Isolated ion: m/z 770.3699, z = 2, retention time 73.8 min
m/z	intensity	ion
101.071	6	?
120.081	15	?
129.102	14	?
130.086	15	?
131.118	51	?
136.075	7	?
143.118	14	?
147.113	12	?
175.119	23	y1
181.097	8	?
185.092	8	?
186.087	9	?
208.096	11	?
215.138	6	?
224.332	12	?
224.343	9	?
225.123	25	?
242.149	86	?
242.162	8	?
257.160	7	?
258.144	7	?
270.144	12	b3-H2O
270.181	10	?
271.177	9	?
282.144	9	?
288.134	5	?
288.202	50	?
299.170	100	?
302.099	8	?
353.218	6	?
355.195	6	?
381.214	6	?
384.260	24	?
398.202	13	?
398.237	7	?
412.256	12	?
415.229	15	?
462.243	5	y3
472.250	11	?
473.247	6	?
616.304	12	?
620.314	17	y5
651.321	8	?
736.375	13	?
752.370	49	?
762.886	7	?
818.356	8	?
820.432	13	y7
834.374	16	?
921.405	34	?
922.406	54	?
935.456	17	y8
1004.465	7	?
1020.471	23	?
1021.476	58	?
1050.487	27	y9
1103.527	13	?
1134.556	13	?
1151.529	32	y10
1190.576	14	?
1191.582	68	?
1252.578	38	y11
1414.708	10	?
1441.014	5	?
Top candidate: SSITTDDSLSATWR, 99%
Modified residues: none
Calculated monoisotopic mass: 1538.7213 Da
Precursor mass error: +2.6 ppm
Intensity explained: 15%
Backbone bonds with an ion: 8 of 13
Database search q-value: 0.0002
Order not fixed by the main ion series: S1-I3, S8-L9, S10-A11, T12-W13

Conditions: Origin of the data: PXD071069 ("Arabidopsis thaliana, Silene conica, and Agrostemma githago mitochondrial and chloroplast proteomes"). Enzymatic digestion was performed using trypsin. Mass spectrometer: Q Exactive HF. Fragmentation method: HCD.